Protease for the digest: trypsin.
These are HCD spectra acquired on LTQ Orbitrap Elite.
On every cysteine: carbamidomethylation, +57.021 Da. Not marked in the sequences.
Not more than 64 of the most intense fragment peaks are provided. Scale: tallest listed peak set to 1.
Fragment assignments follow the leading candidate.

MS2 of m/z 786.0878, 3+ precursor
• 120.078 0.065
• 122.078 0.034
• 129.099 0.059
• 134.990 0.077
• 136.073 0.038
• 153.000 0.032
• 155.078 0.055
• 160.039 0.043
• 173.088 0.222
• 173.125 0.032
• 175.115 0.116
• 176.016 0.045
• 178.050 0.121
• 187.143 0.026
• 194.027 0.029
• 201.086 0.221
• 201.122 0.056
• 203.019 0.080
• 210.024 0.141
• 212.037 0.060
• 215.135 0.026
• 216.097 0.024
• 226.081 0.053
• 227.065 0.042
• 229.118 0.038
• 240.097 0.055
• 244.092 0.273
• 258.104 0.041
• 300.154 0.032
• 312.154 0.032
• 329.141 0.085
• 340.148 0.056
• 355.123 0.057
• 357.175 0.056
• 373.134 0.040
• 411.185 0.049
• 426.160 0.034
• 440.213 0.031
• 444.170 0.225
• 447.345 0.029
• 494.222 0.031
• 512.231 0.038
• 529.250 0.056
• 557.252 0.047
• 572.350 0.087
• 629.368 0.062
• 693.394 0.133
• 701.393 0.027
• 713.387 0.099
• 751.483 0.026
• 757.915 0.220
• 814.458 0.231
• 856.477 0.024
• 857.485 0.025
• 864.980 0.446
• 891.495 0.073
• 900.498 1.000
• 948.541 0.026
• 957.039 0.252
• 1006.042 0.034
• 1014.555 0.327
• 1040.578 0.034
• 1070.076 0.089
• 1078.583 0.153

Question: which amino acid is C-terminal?
Arginine, written R.

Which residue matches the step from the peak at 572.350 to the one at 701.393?
It works out to 129.043, which fits glutamate (E) (residue mass 129.043).

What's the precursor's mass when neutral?
First m/z − 1.00728, then × 3: 2355.242 Da.

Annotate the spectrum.
201.086 = b2; 201.122 = internal-SI; 216.097 = internal-QS; 229.118 = internal-DI; 244.092 = internal-QD; 300.154 = internal-DIA; 329.141 = b3; 355.123 = internal-EQD-H2O; 357.175 = internal-QDI; 373.134 = internal-EQD; 426.160 = b4-H2O; 444.170 = b4; 557.252 = b5; 572.350 = y5; 629.368 = y11 2+; 693.394 = y12 2+; 701.393 = y6; 757.915 = y13 2+; 814.458 = y14 2+; 864.980 = y15 2+; 891.495 = y16-H2O 2+; 900.498 = y16 2+; 957.039 = y17 2+; 1006.042 = y18-NH3 2+; 1014.555 = y18 2+; 1040.578 = y9-NH3; 1070.076 = y19-NH3 2+; 1078.583 = y19 2+

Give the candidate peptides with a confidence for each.
AEQDIATLEQSISRLEGQVLR
Confidence: 99%